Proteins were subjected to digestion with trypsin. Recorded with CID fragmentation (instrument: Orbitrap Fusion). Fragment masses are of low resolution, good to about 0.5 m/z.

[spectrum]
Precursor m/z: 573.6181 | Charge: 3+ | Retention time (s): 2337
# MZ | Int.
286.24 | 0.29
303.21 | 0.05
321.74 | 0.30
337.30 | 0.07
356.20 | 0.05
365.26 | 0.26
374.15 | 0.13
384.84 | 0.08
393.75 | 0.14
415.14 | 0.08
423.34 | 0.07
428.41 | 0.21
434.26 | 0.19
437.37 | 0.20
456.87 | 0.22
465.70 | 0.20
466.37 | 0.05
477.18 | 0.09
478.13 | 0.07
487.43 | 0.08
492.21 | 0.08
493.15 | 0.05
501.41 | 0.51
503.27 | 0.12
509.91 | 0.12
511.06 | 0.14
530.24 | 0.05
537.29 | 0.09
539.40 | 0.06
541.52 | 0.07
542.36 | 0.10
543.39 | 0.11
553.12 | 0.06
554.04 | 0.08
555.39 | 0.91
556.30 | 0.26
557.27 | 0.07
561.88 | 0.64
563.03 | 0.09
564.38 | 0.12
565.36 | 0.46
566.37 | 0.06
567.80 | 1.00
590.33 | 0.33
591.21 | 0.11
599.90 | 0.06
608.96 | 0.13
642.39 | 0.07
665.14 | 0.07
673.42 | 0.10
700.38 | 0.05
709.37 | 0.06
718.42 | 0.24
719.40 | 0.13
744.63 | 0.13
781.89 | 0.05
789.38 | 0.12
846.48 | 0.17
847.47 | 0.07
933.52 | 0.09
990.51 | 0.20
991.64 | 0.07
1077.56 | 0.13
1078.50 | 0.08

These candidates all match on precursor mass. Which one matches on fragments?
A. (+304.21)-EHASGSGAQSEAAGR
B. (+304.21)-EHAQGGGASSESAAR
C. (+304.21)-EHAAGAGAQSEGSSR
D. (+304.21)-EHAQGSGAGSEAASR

Result: A, (+304.21)-EHASGSGAQSEAAGR. Matched b and y ions: 25 for A, 6 for B, 7 for C and 6 for D.

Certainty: 99%
Interpreted peaks:
* 567.80 = p-H2O³⁺
* 501.41 = b8²⁺
* 565.36 = b9²⁺
* 590.33 = y6
* 321.74 = b3²⁺
* 286.24 = y3-NH3 or b2²⁺
* 365.26 = b4²⁺
* 718.42 = y7
* 456.87 = b7-H2O²⁺
* 437.37 = b6²⁺
* 990.51 = y11
* 465.70 = b7²⁺
* 434.26 = b1
* 846.48 = y9
* 393.75 = b5²⁺
* 744.63 = b13²⁺
* 608.96 = b10²⁺
* 1077.56 = y12
* 719.40 = y7 iso1
* 374.15 = y4
* 789.38 = y8
* 503.27 = y5
* 591.21 = y6 iso1
* 543.39 = a2
* 673.42 = b11²⁺
* 933.52 = y10
* 1078.50 = y12 iso1
* 642.39 = b3
* 991.64 = y11 iso1
* 847.47 = y9 iso1
* 539.40 = y12²⁺
* 599.90 = b10-H2O²⁺
* 530.24 = y12-H2O²⁺
* 356.20 = y4-H2O
* 303.21 = y3